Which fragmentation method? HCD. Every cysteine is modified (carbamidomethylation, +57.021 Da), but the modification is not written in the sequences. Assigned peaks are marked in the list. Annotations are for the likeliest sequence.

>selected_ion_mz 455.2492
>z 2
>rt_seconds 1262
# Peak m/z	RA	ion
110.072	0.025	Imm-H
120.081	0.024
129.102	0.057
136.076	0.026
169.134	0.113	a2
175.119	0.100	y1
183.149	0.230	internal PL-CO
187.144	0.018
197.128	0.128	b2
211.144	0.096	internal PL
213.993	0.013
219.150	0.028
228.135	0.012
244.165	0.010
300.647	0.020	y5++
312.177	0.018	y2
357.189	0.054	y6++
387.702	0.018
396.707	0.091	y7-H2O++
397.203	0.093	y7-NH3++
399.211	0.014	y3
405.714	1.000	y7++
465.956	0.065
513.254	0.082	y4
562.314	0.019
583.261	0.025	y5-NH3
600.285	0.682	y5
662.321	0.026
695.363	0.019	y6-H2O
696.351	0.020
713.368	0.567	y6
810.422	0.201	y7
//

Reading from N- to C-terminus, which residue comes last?
Arginine [R].

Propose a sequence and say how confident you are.
VPLSNSHR - 99%

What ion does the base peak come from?
m/z 405.714 is identified as y7++, representing the last 7 residues (PLSNSHR), charge 2+.

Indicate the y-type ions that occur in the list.
y1, y2, y3, y4, y5, y6 and y7.

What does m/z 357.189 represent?
Identity of m/z 357.189: y6++ - the last 6 residues (LSNSHR), charge 2+.